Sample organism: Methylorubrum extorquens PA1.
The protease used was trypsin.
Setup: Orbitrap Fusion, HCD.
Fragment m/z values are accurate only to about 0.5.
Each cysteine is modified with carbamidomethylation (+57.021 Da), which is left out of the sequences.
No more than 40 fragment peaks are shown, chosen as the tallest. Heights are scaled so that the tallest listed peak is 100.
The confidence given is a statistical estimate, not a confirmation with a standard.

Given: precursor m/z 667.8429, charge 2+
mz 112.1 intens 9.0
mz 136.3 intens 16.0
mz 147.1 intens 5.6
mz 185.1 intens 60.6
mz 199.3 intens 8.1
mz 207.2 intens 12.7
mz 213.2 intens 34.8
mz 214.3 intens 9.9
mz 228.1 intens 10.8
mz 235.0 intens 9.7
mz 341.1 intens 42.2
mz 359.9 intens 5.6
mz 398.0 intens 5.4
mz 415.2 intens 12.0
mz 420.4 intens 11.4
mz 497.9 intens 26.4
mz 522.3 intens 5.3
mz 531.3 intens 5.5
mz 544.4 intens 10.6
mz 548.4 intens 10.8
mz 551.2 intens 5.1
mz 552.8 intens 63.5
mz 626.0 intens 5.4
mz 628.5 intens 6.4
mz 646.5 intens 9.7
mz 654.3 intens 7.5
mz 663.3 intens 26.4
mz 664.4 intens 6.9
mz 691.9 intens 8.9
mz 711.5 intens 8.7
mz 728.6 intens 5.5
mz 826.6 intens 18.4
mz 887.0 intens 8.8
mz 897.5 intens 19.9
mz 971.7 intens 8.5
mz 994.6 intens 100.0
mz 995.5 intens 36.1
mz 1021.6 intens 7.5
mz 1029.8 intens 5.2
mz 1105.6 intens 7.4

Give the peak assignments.
  136.3 imm. Y
  147.1 y(1)
  185.1 a(2)
  213.2 b(2)
  341.1 b(3)
  420.4 y(3) or b(4)-H2O
  497.9 y(8) 2+
  531.3 y(4)-NH3
  548.4 y(4)
  552.8 y(9)-H2O 2+
  646.5 y(5)-NH3
  654.3 b(6)-H2O
  663.3 y(5)
  664.4 y(5) iso1
  826.6 y(6)
  897.5 y(7)
  994.6 y(8)
  995.5 y(8) iso1
  1105.6 y(9)-NH3

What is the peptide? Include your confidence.
  IVQPAYDQCIK, almost certain

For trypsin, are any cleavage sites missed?
It has none.